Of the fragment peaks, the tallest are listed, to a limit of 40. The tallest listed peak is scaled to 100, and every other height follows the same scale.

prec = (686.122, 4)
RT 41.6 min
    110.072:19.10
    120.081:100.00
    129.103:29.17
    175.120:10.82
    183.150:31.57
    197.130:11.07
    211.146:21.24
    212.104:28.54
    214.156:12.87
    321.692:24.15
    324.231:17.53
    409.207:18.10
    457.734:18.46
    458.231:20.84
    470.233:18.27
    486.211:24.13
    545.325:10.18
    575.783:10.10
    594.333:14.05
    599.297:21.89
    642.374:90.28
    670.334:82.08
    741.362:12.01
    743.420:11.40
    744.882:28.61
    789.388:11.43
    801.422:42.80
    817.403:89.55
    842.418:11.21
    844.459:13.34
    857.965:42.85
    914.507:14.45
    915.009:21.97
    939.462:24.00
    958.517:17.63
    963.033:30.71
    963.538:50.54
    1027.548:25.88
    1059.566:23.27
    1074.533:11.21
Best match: HSNFIAFPILLDGEKTNTTPALWR
Est. probability: 99%
Molecular formula: C127H193N33O35
Calculated monoisotopic mass: 2740.4337 Da
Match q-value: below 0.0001
Source protein: Chaperone protein HtpG (htpG, A0A4P6HHB8)
Order not shown by the fragments: H1-F4, D12-E14, N17-T18, A21-W23
Annotated peaks: 175.120: y1; 545.325: y4; 642.374: y5; 321.692: y5 2+; 743.420: y6; 958.517: y8; 1059.566: y9; 594.333: y10 2+; 744.882: y13 2+; 801.422: y14 2+; 857.965: y15 2+; 914.507: y16 2+; 963.033: y17 2+; 486.211: b4; 599.297: b5; 670.334: b6; 817.403: b7; 409.207: b7 2+; 457.734: b8 2+; 1027.548: b9; 183.150: internal PI-CO; 211.146: internal PI; 324.231: internal PIL; 110.072: imm H; 120.081: imm F; 915.009: y16 2+ iso1; 963.538: y17 2+ iso1

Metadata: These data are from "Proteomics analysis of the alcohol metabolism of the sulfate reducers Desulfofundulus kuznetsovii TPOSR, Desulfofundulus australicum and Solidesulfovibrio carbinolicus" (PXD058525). Recorded for this sample: material: cells; genotype: wild type; treatment: electron donor: methanol; dose: 20 mM; medium: sulfate basal medium with cobalt and vitamin B12; time: mid-exponential phase. The proteins had been digested by trypsin. For these measurements the instrument was Orbitrap Exploris 480 and fragmentation was done by HCD.